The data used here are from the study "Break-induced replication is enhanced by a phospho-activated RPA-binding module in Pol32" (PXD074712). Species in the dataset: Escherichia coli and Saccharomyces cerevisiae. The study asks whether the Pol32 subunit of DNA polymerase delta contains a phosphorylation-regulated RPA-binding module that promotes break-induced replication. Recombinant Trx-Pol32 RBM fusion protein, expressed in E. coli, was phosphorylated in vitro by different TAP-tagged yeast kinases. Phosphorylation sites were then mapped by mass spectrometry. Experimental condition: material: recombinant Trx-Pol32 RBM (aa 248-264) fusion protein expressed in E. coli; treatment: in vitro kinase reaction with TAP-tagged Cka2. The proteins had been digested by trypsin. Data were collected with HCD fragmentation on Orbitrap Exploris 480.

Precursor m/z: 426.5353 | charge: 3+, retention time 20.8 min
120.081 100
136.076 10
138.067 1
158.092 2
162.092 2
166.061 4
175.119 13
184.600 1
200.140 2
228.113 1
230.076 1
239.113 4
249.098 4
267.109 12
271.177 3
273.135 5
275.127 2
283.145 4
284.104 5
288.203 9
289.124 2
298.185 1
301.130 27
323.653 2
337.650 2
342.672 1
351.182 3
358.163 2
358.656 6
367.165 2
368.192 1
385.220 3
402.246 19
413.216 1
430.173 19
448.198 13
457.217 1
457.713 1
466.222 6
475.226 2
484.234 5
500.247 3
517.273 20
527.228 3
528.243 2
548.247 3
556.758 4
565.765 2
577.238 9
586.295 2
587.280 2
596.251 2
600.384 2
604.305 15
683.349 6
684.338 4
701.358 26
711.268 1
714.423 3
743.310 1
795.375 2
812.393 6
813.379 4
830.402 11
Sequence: FYHEPSDNLR, firm
Mods: none; Chemical formula: C57H80N16O18; Error: +0.3 ppm; Intensity explained: 87%; Protein: UDP-N-acetylmuramoyl-L-alanyl-D-glutamate--2,6-diaminopimelate ligase (murE, Q8X9Z2); Residues: 101-110; Species: Escherichia coli; Order not fixed by the main ion series: none
Annotation: imm(F) = 120.081 | imm(Y) = 136.076 | y1-NH3 = 158.092 | y1 = 175.119 | DN internal = 230.076 | HE-CO internal = 239.113 | HE-H2O internal = 249.098 | HE internal = 267.109 | y2-NH3 = 271.177 | YH-CO internal = 273.135 | a2 = 283.145 | y2 = 288.203 | b4²⁺ = 289.124 | YH internal = 301.130 | b5²⁺ = 337.650 | y6-NH3²⁺ = 342.672 | y6²⁺ = 351.182 | y3-NH3 = 385.220 | y3 = 402.246 | YHE internal = 430.173 | b3 = 448.198 | y8-H2O²⁺ = 475.226 | y8²⁺ = 484.234 | y4-NH3 = 500.247 | y4 = 517.273 | YHEP internal = 527.228 | y9-H2O²⁺ = 556.758 | y9²⁺ = 565.765 | b4 = 577.238 | y5-H2O = 586.295 | y5-NH3 = 587.280 | y5 = 604.305 | y6-H2O = 683.349 | y6-NH3 = 684.338 | y6 = 701.358 | b6-H2O = 743.310 | y7-H2O = 812.393 | y7-NH3 = 813.379 | y7 = 830.402